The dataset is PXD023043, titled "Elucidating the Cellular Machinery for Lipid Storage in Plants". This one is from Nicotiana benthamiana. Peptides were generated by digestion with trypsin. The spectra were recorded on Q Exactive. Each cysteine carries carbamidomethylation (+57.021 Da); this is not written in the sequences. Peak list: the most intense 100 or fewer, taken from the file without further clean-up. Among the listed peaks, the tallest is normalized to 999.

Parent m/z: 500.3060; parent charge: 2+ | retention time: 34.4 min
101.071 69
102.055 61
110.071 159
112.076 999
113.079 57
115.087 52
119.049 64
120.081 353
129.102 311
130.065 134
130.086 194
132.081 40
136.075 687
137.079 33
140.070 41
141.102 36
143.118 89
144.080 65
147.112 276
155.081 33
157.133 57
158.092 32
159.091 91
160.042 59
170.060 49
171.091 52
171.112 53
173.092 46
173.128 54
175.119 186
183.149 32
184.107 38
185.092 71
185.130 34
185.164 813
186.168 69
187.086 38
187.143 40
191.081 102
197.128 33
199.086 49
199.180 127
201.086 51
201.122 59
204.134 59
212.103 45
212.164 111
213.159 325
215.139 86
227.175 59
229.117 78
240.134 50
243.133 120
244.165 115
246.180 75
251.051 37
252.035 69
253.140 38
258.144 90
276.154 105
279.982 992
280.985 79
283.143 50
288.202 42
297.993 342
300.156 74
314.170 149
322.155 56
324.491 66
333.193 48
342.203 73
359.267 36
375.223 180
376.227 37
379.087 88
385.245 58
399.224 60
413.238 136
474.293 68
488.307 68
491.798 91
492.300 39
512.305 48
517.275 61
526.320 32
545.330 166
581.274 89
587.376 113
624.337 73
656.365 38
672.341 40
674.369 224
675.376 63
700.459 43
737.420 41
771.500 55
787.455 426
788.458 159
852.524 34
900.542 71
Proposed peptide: VLLEAVVEK
Match confidence: confident
Theoretical neutral mass: 998.6012 Da
Precursor mass error: -3.7 ppm
Bond coverage: 8 of 8
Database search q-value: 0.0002
Precursor neutral mass: 998.597 Da
Order not shown by the fragments: none
Identified fragments: 147.112 y1 +K, 276.154 y2 +E, 375.223 y3 +V, 474.293 y4 +V, 545.330 y5 +A, 674.369 y6 +E, 787.455 y7 +L, 900.542 y8 +L, 213.159 b2 +VL, 526.320 b5 +LEA, 129.102 y1-H2O, 130.086 y1-NH3, 258.144 y2-H2O, 656.365 y6-H2O, 185.164 a2, 491.798 p-NH3 2+, 300.156 internal-EAV, 314.170 internal-LEA, 399.224 internal-EAVV, 413.238 internal-LEAV, 102.055 E immonium, 186.168 a2 M+1, 376.227 y3 M+1, 492.300 p-NH3 2+ M+1, 675.376 y6 M+1, 788.458 y7 M+1